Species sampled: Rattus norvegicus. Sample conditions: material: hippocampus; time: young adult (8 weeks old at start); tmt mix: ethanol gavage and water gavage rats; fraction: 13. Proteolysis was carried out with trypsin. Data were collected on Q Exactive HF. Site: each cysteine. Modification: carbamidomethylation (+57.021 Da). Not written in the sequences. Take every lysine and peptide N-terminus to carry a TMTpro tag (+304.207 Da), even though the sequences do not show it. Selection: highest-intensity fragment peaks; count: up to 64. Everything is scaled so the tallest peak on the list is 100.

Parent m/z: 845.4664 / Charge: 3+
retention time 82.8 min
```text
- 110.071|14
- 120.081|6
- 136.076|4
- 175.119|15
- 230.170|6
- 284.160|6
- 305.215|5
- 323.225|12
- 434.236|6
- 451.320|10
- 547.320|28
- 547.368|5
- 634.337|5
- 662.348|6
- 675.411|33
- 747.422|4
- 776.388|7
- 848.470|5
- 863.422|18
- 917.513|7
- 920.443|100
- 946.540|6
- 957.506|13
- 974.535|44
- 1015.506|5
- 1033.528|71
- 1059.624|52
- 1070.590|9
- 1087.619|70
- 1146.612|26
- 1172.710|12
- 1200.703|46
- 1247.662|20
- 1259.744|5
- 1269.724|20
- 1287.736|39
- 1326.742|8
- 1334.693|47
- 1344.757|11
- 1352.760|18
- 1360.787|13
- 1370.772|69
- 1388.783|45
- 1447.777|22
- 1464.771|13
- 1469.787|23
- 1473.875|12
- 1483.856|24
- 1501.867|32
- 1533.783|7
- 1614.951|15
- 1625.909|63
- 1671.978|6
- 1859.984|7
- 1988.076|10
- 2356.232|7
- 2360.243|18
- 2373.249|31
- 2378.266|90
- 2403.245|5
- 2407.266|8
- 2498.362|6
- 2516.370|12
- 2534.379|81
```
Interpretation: RVDQNGIISTLLGSNDLTSAR
Posterior probability: 0.99
Other candidates: none close
Calculated mass: 2533.3785 Da; Mass error: -0.4 ppm; Explained intensity: 72%; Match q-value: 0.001
Annotated peaks: 175.119 = y1 | 305.215 = tag ion | 434.236 = y4 | 547.320 = y5 | 662.348 = y6 | 675.411 = b3 | 776.388 = y7 | 863.422 = y8 | 917.513 = b5 | 920.443 = y9 | 946.540 = a6 | 957.506 = b6-NH3 | 974.535 = b6 | 1033.528 = y10 | 1059.624 = a7 | 1070.590 = b7-NH3 | 1087.619 = b7 | 1146.612 = y11 | 1172.710 = a8 | 1200.703 = b8 | 1247.662 = y12 | 1259.744 = a9 | 1269.724 = b9-H2O | 1287.736 = b9 | 1334.693 = y13 | 1360.787 = a10 | 1370.772 = b10-H2O | 1388.783 = b10 | 1447.777 = y14 | 1473.875 = a11 | 1483.856 = b11-H2O | 1501.867 = b11 | 1614.951 = b12 | 1671.978 = b13 | 1859.984 = y18 | 1988.076 = b16 | 2534.379 = parent